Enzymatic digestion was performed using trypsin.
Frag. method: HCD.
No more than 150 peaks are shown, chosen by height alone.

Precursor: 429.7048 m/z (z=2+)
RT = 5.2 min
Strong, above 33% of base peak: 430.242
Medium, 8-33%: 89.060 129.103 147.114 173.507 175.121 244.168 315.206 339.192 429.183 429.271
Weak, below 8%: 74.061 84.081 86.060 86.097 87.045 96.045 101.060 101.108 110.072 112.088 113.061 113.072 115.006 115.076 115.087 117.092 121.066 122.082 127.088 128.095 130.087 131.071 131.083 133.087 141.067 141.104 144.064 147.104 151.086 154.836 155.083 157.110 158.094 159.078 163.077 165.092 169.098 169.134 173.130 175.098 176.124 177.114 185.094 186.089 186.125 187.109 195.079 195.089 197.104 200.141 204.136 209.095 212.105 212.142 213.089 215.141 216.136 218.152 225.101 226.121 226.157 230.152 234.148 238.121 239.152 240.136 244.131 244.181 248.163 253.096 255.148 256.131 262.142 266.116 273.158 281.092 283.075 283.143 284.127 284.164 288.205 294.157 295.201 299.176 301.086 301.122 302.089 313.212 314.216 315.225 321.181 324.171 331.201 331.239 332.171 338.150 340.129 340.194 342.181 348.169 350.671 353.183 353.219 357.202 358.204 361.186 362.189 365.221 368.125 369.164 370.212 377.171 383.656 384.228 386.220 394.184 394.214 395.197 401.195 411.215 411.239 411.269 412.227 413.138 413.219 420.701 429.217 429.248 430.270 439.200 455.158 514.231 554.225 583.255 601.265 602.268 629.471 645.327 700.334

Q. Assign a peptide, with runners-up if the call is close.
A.
1) GTVSHDDK, probability 99%

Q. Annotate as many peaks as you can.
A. 74.061 -> Imm-T | 84.081 -> Imm-K-17 | 101.108 -> Imm-K | 110.072 -> Imm-H | 129.103 -> y1-18 | 130.087 -> y1-17 | 131.083 -> a2 | 141.067 -> b2-18 | 147.114 -> y1 | 159.078 -> b2 | 230.152 -> a3 | 240.136 -> b3-18 | 244.131 -> y2-18 | 262.142 -> y2 | 350.671 -> y6^2 | 377.171 -> y3 | 401.195 -> y7^2 | 420.701 -> precursor-18^2 | 514.231 -> y4 | 583.255 -> y5-18 | 601.265 -> y5 | 602.268 -> y5 M+1 | 700.334 -> y6

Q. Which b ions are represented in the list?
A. b2.